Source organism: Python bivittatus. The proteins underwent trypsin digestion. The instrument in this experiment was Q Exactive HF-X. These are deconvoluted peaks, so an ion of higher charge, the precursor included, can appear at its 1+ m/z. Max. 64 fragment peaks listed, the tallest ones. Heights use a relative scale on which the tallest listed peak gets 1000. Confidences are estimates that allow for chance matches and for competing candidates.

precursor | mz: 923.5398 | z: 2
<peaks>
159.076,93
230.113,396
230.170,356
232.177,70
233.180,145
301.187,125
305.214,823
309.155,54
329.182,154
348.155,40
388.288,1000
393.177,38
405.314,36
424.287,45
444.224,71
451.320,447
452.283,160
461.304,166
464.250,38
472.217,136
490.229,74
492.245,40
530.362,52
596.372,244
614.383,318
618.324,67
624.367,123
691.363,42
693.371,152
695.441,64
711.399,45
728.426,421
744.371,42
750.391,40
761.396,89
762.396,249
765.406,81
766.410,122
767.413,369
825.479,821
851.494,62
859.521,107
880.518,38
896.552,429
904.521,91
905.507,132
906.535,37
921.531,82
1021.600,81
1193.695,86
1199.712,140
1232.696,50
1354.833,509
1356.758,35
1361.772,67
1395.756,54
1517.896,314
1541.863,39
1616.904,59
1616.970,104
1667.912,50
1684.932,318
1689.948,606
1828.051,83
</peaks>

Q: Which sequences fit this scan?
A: TGAVYK[+304.2071]PPNYK[+304.2071] (prob. 99%)

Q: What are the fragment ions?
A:
mz,ion
305.214,cleaved tag
825.479,y4+
1354.833,y6+
451.320,y1+
728.426,y3+
230.113,b3+
614.383,y2+
1517.896,y7+
596.372,y2-H2O+
329.182,b4+
472.217,int(PPNY)
905.507,y5-NH3+
301.187,a4+
1616.970,y8+
159.076,b2+
1021.600,b7+
695.441,int(VYK[+304.2071])
309.155,int(PPN)
1395.756,b10+
1232.696,b9+
711.399,y3-NH3+
492.245,b5+
464.250,a5+
906.535,b6-H2O+

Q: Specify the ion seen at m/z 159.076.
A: The signal at m/z 159.076 corresponds to b2+, namely the first 2 residues (TG), charge 1+.